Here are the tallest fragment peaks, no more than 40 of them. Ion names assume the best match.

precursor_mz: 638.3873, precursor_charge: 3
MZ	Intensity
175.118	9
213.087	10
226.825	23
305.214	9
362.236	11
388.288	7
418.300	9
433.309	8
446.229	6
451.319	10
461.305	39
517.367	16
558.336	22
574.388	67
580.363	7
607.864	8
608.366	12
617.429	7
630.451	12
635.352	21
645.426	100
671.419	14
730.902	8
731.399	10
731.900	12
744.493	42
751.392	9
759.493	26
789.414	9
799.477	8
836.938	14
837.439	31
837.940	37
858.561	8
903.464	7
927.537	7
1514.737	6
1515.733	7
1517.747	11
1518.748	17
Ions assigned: 175.118 y1+ +R; 558.336 y6+; 671.419 y7+ +L; 799.477 y8+ +Q; 927.537 y9+ +Q; 418.300 b1+ +(tmtpro)-L; 517.367 b2+ +V; 630.451 b3+ +L; 759.493 b4+ +E; 858.561 b5+ +V; 305.214 cleaved tag
Candidate: (tmtpro)-LVLEVQQQLGGGIVR
Estimated confidence: near certain
Close rivals: none
Calculated monoisotopic mass: 1912.1430 Da
Share of listed intensity explained: 20%
Bonds covered: 10 of 14
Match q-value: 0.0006
Neutral mass: 1912.140 Da
Order not fixed by the main ion series: G10-V14
Apparently also in the isolation window: (tmtpro)-GVLAVMPDMDK(tmtpro)FPYTVR, 4+, precursor 637.60. Ions: 461.305 b2+; 574.388 b3+; 635.352 y5+; 645.426 b4+; 744.493 b5+

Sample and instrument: Protease used: trypsin. The instrument in this experiment was Orbitrap Fusion Lumos.